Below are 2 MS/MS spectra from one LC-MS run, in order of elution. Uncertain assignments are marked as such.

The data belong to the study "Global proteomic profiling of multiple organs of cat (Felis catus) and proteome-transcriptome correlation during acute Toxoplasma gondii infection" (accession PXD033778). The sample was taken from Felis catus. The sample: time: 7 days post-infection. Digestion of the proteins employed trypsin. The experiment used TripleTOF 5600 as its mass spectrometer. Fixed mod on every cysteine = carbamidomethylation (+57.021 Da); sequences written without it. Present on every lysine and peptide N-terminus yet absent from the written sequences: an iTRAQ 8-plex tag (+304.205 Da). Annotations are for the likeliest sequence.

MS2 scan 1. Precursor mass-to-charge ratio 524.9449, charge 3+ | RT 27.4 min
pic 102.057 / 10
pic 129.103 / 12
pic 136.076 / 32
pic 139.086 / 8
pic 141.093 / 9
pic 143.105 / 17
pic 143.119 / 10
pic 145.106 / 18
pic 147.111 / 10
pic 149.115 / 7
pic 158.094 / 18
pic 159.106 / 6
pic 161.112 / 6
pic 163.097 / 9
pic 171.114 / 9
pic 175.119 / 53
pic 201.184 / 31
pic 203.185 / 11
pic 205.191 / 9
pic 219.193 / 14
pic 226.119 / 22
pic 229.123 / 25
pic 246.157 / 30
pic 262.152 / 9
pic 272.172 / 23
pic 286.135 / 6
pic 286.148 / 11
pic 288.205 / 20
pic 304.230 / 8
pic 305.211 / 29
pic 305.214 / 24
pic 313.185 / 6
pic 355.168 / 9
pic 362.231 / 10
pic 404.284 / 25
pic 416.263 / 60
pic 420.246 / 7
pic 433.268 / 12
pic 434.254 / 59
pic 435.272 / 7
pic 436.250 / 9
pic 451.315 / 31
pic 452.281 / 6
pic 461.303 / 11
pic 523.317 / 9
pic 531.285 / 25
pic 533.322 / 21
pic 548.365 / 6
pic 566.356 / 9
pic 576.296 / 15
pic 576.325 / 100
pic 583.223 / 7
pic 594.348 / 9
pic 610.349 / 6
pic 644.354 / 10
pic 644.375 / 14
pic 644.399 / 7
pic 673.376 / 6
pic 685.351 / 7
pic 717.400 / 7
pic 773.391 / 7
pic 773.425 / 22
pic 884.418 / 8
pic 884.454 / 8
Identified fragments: none
Ranked matches: no reliable match

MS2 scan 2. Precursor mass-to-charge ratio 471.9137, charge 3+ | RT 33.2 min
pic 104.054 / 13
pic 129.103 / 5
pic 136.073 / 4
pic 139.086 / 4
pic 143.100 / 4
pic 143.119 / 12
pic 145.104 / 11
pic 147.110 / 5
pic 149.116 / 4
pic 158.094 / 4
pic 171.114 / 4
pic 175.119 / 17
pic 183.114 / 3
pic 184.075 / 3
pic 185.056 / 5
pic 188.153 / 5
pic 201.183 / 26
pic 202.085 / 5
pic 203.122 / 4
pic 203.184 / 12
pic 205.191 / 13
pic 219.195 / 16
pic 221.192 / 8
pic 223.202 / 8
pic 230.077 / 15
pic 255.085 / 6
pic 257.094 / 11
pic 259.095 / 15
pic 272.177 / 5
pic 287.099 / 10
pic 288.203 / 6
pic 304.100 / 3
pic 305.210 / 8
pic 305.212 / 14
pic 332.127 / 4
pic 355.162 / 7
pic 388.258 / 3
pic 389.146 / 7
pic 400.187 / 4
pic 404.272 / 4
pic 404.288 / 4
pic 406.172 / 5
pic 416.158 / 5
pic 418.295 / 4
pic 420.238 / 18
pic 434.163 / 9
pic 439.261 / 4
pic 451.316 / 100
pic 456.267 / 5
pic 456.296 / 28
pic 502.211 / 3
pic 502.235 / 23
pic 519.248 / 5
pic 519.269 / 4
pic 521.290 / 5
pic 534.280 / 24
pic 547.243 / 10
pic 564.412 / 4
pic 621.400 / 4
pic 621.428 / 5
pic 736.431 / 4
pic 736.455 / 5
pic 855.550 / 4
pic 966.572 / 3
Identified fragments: none
Ranked matches: unidentified